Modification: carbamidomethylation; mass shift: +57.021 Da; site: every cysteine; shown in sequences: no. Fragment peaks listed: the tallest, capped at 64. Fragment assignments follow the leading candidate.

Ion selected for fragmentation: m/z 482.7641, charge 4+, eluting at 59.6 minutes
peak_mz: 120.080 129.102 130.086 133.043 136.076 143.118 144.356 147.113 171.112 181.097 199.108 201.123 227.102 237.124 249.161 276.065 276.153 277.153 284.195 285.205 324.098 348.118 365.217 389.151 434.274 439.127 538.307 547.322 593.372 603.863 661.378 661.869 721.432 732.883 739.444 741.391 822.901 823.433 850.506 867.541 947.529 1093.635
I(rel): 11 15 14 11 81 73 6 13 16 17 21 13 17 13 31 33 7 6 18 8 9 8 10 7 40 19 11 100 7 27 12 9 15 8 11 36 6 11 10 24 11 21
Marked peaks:
ion	m/z
y9 2+	547.32
Imm-Y	136.08
a2	143.12
y7 2+	434.27
y12 2+	741.39
internal CD	276.07
internal LY-CO	249.16
y10 2+	603.86
y7	867.54
internal PE-CO	199.11
y9	1093.64
internal YCD	439.13
b3	284.20
internal PE	227.10
b2	171.11
y1-H2O	129.10
internal PRKPLE	721.43
y1-NH3	130.09
y1	147.11
y11 2+	661.38
Imm-C(cam)	133.04
y9 3+	365.22
y7-NH3	850.51
internal YC	324.10
y12-NH3 2+	732.88
internal RK	285.21
y2	276.15
internal CDL	389.15
internal LY	277.15
Matches:
1) GLLYCDLPEPRKPLEK: 0.99
Molecular formula: C87H142N22O25S
Matched intensity: 84%
Bonds covered: 9 of 15
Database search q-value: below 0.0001
Species: Homo sapiens
Observed mass: 1927.027 Da
Cleavage: one end was not made by the enzyme

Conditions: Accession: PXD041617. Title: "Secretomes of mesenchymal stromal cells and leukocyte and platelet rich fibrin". Sample from Homo sapiens. Sample details: material: L-PRF conditioned medium; extract: conditioned medium, 3 kDa ultrafiltration. The proteins were cleaved with trypsin. Note that the data were acquired on LTQ Orbitrap Elite with HCD fragmentation.